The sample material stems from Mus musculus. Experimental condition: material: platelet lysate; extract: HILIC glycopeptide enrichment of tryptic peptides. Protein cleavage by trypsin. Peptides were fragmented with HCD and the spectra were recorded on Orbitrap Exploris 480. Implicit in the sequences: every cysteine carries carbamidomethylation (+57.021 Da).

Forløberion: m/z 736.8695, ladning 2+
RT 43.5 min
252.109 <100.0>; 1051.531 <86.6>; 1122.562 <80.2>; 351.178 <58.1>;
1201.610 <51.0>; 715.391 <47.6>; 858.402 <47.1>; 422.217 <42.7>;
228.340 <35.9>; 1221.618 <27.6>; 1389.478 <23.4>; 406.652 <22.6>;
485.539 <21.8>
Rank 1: [+43.0058]-AHVAPCFDASKVK
Conf.: 0.35
Matched peaks: 1051.531 [y9], 1122.562 [y10], 1221.618 [y11], 252.109 [b2], 351.178 [b3], 422.217 [b4]